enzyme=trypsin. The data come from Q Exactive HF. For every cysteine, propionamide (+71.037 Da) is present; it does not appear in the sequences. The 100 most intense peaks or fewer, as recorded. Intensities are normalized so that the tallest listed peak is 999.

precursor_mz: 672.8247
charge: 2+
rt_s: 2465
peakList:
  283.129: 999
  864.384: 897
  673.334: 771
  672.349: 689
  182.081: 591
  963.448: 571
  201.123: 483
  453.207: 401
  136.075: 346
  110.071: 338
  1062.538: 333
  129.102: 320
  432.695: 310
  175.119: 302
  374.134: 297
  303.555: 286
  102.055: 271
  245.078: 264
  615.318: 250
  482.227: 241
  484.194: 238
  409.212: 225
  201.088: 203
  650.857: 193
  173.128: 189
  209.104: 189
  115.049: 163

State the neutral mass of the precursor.
In daltons, 1343.635, from (m/z − 1.00728) × 2.

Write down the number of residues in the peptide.
Its length is 12 residues.

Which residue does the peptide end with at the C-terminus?
The residue is tyrosine (Y).

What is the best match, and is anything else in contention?
SLHDPEGQVVTY
Posterior probability: 0.99
Alternatives: none close

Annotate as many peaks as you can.
Imm-E 102.055, Imm-H 110.071, Imm-Y 136.075, a2 173.128, y1 182.081, b2 201.123, y2 283.129, b8 2+ 432.695, b4 453.207, b9 2+ 482.227, b8 864.384, b9 963.448, b10 1062.538

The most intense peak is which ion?
m/z 283.129 is labelled y2, which refers to the last 2 residues (TY), charge 1+.

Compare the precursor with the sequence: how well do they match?
The deviation from the calculated m/z of 672.8251 is -0.7 ppm.

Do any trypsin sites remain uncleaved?
No.

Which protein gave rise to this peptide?
Adipocyte plasma membrane-associated protein (APMAP, Q3T0E5), residues 375 to 386.